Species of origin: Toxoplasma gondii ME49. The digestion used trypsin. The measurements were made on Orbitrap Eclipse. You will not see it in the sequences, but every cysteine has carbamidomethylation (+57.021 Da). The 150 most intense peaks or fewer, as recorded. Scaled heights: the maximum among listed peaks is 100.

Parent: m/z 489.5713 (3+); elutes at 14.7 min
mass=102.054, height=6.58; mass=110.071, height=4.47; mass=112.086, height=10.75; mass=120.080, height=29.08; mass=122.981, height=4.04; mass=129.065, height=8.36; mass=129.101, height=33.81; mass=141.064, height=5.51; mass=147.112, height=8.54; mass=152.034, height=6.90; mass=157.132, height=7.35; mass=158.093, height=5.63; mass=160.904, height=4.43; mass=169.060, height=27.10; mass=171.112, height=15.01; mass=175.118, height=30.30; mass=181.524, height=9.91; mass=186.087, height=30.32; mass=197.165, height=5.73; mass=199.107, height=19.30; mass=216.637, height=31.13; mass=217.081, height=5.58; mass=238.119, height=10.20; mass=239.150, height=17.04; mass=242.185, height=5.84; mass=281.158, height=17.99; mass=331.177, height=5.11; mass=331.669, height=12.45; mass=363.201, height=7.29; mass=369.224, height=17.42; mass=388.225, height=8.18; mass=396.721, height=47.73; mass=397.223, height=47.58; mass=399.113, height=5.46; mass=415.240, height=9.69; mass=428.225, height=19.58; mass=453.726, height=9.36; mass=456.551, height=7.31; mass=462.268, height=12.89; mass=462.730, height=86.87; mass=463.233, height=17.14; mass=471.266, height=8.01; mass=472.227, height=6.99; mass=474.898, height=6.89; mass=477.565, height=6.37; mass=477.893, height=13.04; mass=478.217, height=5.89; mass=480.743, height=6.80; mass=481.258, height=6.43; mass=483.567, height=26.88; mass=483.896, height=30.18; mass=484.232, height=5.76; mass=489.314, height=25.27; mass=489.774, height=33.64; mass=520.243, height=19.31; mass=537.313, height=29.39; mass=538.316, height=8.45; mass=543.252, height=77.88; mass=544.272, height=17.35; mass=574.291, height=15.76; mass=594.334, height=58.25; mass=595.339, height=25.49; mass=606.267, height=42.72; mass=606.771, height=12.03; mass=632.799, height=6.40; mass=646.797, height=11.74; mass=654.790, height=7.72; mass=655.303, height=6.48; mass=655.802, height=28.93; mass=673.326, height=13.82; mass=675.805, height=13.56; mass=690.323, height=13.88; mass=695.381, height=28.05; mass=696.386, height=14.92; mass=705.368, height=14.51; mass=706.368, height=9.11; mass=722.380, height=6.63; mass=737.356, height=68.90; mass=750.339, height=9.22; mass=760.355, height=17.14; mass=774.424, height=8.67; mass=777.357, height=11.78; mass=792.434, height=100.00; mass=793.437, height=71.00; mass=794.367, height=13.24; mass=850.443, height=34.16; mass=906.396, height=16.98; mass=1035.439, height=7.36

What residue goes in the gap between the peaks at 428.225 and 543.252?
Peak-to-peak difference 115.027; matches aspartate (D), residue mass 115.027.

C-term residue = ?
Arginine, symbol R.

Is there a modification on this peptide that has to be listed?
The answer is no.

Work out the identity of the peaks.
175.118 is y1 +R, 216.637 is y3^2 +TR, 281.158 is y4^2 +E, 462.730 is y7^2 +FSE, 520.243 is y8^2 +D, 606.267 is y10^2 +GD, 456.551 is y11^3 +R, 428.225 is b4, 543.252 is b5 +D, 690.323 is b6 +F, 777.357 is b7 +S, 906.396 is b8 +E, 1035.439 is b9 +E, 646.797 is b11^2 +TR, 158.093 is y1-17, 415.240 is y3-17, 673.326 is y5-17, 760.355 is y6-17, 453.726 is y7-18^2, 675.805 is y11-17^2, 239.150 is b2-17, 120.080 is b2-17^2, 483.567 is parent-18^3, 483.896 is parent-17^3, 102.054 is imm(E), 112.086 is imm(R-17), 463.233 is y7^2 isotope, 484.232 is parent-17^3 isotope, 606.771 is y10^2 isotope

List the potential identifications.
1. VRGDDFSEETRR - very high
Likely also present: GQPTGPAPPR (2+), giving 186.087 is b2, 369.224 is y3, 537.313 is y5, 594.334 is y6, 695.381 is y7, 792.434 is y8